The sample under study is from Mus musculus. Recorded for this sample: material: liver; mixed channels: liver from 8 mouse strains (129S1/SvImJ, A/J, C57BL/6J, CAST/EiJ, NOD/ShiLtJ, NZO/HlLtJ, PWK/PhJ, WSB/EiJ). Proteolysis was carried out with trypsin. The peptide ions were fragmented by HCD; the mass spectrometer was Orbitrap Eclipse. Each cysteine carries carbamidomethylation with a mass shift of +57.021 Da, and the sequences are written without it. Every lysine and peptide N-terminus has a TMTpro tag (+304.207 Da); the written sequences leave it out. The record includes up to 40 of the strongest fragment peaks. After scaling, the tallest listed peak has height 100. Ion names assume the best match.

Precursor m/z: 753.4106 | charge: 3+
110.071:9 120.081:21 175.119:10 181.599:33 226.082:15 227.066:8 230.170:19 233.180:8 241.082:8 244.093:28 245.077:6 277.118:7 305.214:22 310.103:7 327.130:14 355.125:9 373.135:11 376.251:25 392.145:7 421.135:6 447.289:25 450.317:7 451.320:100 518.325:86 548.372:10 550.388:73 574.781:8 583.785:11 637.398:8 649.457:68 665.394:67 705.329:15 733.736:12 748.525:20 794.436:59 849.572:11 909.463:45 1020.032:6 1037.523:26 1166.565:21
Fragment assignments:
451.320,y1+
550.388,y2+
649.457,y3+
748.525,y4+
849.572,y5+
376.251,b1+
447.289,b2+
518.325,b3+
665.394,b4+
794.436,b5+
909.463,b6+
1037.523,b7+
1166.565,b8+
637.398,a4+
227.066,int. ED-H2O
244.093,int. DQ
245.077,int. ED
277.118,int. FE
355.125,int. EDQ-H2O
373.135,int. EDQ
392.145,int. FED
120.081,F immonium
305.214,intact tag
Peptide: AAAFEDQENETVVVK (0.99)
Molecular formula: C87[13C]14H162N20[15N]4O33
Precursor error: +0.6 ppm
Cleavages seen: 13 of 14
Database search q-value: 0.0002
Source protein: Talin-1 (Tln1, P26039)
Location: 2477-2491
Neutral mass: 2257.210 Da
Residues whose order the peaks leave open: N9-E10